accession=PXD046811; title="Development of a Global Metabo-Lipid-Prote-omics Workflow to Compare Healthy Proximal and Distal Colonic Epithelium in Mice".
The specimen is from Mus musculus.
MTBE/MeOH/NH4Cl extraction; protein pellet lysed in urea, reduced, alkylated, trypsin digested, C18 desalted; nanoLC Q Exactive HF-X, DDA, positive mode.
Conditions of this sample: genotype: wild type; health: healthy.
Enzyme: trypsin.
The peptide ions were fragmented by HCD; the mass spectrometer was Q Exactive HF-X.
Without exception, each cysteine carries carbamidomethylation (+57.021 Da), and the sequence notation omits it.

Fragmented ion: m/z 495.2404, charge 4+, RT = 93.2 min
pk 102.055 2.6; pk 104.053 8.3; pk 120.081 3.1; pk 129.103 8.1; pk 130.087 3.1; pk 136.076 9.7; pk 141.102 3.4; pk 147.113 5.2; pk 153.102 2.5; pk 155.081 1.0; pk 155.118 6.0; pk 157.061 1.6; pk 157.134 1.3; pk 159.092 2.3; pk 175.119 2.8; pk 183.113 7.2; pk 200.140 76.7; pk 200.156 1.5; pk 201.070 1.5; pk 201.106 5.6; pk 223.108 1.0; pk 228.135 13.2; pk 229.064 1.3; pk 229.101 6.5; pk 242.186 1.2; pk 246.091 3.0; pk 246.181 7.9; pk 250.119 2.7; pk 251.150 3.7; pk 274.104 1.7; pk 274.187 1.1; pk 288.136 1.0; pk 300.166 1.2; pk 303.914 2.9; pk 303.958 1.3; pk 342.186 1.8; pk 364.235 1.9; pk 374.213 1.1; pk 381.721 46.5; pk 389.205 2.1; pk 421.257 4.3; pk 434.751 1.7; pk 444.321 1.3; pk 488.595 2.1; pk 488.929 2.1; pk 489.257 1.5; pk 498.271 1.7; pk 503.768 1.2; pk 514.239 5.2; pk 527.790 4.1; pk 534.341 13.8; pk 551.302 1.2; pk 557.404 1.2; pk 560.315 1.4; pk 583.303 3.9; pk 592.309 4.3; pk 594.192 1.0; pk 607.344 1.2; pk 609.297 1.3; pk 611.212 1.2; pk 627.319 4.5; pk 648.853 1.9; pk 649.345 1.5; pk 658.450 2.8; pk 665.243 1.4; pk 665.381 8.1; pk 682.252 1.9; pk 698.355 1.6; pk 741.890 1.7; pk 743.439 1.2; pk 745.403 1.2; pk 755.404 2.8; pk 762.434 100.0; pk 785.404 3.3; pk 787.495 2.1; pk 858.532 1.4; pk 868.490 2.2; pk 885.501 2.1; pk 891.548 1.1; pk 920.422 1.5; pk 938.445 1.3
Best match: MNYSDAIEWLKEHDVK
P(correct): 0.99
Other possibilities: -
Modified residues: none
Calculated mass: 1976.9302 Da
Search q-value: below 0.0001
From protein: Asparagine--tRNA ligase, cytoplasmic (Nars1, Q8BP47)
Stretches of unproven order: M1-N2, H13-D14
Peak annotations: 136.076 = imm(Y), 104.053 = imm(M), 129.103 = y1-H2O, 246.181 = y2, 147.113 = y1, 627.319 = y5, 592.309 = y9²⁺, 527.790 = y8²⁺, 583.303 = y9-H2O²⁺, 785.404 = y13²⁺, 130.087 = y1-NH3, 246.091 = b2, 755.404 = y6, 102.055 = imm(E), 159.092 = imm(W), 868.490 = y7, 648.853 = y10²⁺, 682.252 = b6, 498.271 = y4, 434.751 = y7²⁺, 741.890 = y12²⁺, 229.064 = b2-NH3, 609.297 = y5-H2O, 611.212 = b5, 594.192 = b5-NH3